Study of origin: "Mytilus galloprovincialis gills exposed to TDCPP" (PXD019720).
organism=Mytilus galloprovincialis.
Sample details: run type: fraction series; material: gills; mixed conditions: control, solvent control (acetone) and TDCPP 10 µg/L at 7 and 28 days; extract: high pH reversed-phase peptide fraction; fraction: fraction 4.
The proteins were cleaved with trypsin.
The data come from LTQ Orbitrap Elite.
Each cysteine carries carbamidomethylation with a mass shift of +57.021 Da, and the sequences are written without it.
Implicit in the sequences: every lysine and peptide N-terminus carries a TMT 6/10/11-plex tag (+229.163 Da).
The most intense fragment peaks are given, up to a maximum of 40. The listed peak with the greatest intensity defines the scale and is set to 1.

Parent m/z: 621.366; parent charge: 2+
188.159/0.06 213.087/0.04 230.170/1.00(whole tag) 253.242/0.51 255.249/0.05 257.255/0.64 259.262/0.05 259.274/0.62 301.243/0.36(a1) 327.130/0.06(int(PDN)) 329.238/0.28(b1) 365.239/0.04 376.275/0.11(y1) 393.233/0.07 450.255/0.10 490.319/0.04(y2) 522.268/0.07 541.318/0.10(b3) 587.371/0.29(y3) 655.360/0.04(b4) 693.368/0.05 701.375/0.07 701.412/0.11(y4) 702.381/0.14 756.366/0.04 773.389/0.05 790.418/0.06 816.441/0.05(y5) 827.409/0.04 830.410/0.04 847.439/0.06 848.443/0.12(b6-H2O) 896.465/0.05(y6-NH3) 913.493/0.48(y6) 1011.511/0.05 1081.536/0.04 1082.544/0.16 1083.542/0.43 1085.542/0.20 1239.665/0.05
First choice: VPDNPNK
Assignment confidence: 99%
Modified residues: only the fixed ones | Explained intensity: 46% | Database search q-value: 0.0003 | Taxon: Mytilus galloprovincialis | Observed mass: 1240.717 Da | Order not fixed by the main ion series: none